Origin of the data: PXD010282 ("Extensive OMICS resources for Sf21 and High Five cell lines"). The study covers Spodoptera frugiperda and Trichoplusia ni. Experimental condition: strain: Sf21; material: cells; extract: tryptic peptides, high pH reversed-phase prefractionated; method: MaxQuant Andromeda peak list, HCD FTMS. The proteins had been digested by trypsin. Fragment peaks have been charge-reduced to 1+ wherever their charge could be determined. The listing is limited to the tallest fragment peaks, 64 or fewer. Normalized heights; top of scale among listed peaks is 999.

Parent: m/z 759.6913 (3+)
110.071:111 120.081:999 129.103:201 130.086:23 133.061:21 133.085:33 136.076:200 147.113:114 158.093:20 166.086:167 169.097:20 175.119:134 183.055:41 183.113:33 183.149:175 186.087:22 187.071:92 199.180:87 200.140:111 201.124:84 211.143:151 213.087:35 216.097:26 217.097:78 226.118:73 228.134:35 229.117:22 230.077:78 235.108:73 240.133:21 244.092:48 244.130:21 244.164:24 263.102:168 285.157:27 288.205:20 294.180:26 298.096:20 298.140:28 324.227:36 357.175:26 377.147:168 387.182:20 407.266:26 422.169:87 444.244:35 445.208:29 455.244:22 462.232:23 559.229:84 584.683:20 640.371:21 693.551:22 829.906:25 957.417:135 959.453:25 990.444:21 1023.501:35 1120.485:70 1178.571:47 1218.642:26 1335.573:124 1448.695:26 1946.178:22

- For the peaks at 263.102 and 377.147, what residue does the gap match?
  Gap 114.045: asparagine (N), residue mass 114.043.

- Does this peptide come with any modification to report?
  Yes, the peptide bears carbamidomethylation on C17.

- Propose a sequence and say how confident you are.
  FDNIEPLLSQYGNVQHC(+57.02)DK
Chance of being right: 99%

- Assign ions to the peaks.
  {"147.113": "y1 +K", "422.169": "y3 +C(+57.02)D", "559.229": "y4 +H", "957.417": "y8", "1120.485": "y9 +Y", "1335.573": "y11 +SQ", "829.906": "y14²⁺ +PLL", "263.102": "b2 +FD", "377.147": "b3 +N", "129.103": "y1-H2O", "130.086": "y1-NH3", "244.130": "y2-H2O", "235.108": "a2", "183.113": "internal LS-H2O", "183.149": "internal PL-CO", "200.140": "internal NI-CO", "201.124": "internal LS", "211.143": "internal PL", "216.097": "internal SQ", "228.134": "internal NI", "230.077": "internal DN", "298.096": "internal HC(+57.02)", "324.227": "internal PLL", "357.175": "internal NIE", "110.071": "Imm-H", "120.081": "Imm-F", "136.076": "Imm-Y"}

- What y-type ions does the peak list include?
  y1, y3, y4, y8, y9, y11 and y14.

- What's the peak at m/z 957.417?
  The ion y8 gives the peak at m/z 957.417; it corresponds to the last 8 residues (GNVQHCDK), charge 1+.

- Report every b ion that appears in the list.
  b2 and b3.

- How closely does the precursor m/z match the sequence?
  That is an error of -0.5 ppm, since the calculated m/z is 759.6917.